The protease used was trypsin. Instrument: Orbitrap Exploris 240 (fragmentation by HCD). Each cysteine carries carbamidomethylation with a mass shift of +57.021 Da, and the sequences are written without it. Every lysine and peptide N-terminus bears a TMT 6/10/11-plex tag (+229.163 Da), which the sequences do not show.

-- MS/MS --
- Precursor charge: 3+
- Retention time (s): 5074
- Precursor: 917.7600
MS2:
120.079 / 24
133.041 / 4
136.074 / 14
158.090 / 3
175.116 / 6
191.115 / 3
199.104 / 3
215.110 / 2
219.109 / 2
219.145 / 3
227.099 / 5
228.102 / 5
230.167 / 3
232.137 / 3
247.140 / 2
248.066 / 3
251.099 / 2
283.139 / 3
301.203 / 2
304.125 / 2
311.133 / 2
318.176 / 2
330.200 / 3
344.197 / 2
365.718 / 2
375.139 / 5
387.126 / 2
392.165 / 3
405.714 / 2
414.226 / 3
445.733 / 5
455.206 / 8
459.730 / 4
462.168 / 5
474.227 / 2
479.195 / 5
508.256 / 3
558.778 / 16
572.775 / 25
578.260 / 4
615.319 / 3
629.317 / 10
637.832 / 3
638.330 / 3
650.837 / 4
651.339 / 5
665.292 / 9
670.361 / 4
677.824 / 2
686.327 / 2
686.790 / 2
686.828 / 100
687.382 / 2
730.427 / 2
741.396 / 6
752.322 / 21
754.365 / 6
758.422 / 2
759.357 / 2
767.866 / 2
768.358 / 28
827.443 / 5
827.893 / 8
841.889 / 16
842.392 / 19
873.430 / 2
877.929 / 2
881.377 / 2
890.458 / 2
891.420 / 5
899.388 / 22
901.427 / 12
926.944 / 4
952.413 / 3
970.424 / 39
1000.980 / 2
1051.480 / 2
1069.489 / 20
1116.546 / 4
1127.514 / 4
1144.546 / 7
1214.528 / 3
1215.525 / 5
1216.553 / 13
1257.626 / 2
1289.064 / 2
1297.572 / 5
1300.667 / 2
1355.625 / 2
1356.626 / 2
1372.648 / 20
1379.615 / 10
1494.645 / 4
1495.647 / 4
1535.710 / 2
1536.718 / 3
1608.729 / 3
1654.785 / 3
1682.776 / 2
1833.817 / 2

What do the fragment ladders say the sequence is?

From precursor m/z 917.7600 and charge 3+, the neutral mass comes to 2750.258 Da.

Reading the y ions from the C-terminus, with water plus a proton (19.018) as the start:
y1 175.116: +156.098 = R
y2 232.137: +57.021 = G
y3 392.165: +160.028 = C(+57.02)
y4 479.195: +87.030 = S
y5 578.260: +99.065 = V
y6 665.292: +87.032 = S
y7 752.322: +87.030 = S
y8 899.388: +147.066 = F
y9 970.424: +71.036 = A
y10 1069.489: +99.065 = V
y11 1216.553: +147.064 = F
y12 1379.615: +163.062 = Y
y13 1494.645: +115.030 = D
y 1833.817: +339.172 = an open gap
Subtracting the last y ion from MH+: 917.45 = an open gap

b series, N-terminal residue first, counted from a proton (1.007):
b1 301.203: +300.196 = A with the terminal +229.16
b 687.382: +386.179 = an open gap
b 758.422: +71.040 = A
b 1144.546: +386.124 = an open gap
b 1257.626: +113.080 = L/I
b 1372.648: +115.022 = D
b 1535.710: +163.062 = Y
b 1682.776: +147.066 = F

Between the cleavages of b 758.422 and y 1833.817, by the precursor mass: 160.03 = C(+57.02)
Between the cleavages of b 1144.546 and y 1833.817, by the precursor mass: 226.09 = a gap that could be E + P

That gives A<386.179>AC<226.09>LDYFVAFSSVSCGR; these steps do not settle the rest. Leu and Ile weigh the same, so both are written L.

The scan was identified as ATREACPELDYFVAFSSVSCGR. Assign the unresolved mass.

TRE weighs 386.191, for the gap of 386.179.
PE weighs 226.095, for the gap of 226.09.
Total: 2750.300 Da calculated, 2750.258 Da from the precursor.

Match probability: 99%
Labelled peaks:
120.079	Imm-F
133.041	Imm-C(cam)
136.074	Imm-Y
158.090	y1-NH3
175.116	y1
191.115	AF-CO internal
199.104	PE-CO internal
215.110	y2-NH3
219.109	AF internal
219.145	FV-CO internal
227.099	PE internal
230.167	tag ion
232.137	y2
247.140	FV internal
248.066	SC internal
283.139	YF-CO internal
301.203	b1
311.133	YF internal
318.176	FVA internal
344.197	b4 2+
375.139	y3-NH3
387.126	CPE internal
392.165	y3
455.206	PELD internal
459.730	b6 2+
462.168	y4-NH3
479.195	y4
508.256	b7 2+
572.775	b8 2+
578.260	y5
629.317	b9 2+
665.292	y6
670.361	b4-NH3
677.824	b10-H2O 2+
686.828	b10 2+
687.382	b4
730.427	a5
741.396	b5-NH3
752.322	y7
758.422	b5
759.357	b11-H2O 2+
768.358	b11 2+
841.889	b12 2+
842.392	b12 2+ isotope
881.377	y8-H2O
891.420	b13 2+
899.388	y8
901.427	b6-NH3
926.944	b14 2+
952.413	y9-H2O
970.424	y9
1051.480	y10-H2O
1069.489	y10
1116.546	a8
1127.514	b8-NH3
1144.546	b8
1216.553	y11
1257.626	b9
1355.625	b10-NH3
1356.626	b10-NH3 isotope
1372.648	b10
1379.615	y12
1494.645	y13
1495.647	y13 isotope
1535.710	b11
1536.718	b11 isotope
1654.785	a12
1682.776	b12
1833.817	y16